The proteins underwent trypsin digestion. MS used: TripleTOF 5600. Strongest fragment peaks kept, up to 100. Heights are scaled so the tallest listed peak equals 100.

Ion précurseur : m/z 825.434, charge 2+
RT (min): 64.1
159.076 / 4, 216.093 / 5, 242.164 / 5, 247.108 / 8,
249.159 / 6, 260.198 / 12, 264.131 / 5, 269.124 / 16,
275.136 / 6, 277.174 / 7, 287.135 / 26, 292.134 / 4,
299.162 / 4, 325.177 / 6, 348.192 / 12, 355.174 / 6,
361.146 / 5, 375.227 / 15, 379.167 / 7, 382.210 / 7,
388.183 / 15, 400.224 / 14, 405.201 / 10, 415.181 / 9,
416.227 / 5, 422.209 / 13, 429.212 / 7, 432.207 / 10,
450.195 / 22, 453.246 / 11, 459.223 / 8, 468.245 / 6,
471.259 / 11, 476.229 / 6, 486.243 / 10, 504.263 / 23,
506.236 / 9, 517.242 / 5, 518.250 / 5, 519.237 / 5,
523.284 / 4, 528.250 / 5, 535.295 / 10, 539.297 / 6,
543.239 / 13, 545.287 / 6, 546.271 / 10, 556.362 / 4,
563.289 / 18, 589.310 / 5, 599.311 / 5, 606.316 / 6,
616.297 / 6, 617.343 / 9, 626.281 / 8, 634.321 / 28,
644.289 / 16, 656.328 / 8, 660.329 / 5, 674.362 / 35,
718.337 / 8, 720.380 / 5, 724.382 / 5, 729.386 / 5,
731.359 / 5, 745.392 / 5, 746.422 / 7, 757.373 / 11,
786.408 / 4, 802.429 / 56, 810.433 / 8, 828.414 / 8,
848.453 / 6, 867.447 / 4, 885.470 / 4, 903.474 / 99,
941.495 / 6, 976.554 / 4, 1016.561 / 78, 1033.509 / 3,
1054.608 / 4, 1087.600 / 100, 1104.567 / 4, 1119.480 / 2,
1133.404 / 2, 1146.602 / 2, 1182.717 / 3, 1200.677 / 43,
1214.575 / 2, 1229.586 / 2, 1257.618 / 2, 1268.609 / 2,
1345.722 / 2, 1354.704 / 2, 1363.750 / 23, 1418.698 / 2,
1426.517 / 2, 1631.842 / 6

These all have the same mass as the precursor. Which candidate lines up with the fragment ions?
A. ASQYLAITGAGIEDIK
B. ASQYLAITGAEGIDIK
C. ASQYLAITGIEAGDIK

It's A: ASQYLAITGAGIEDIK.

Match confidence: very strong
Matched peaks: 159.08 is b2, 260.20 is y2, 269.12 is b3-H2O, 287.14 is b3, 348.19 is internal YLA, 375.23 is y3, 415.18 is internal GIED, 450.20 is b4, 504.26 is y4, 535.30 is y11-H2O++, 563.29 is b5, 616.30 is b6-H2O, 617.34 is y5, 634.32 is b6, 674.36 is y6, 729.39 is b7-H2O, 802.43 is y8, 848.45 is b8, 885.47 is y9-H2O, 903.47 is y9, 1016.56 is y10, 1087.60 is y11, 1146.60 is b12, 1200.68 is y12, 1345.72 is y13-H2O, 1363.75 is y13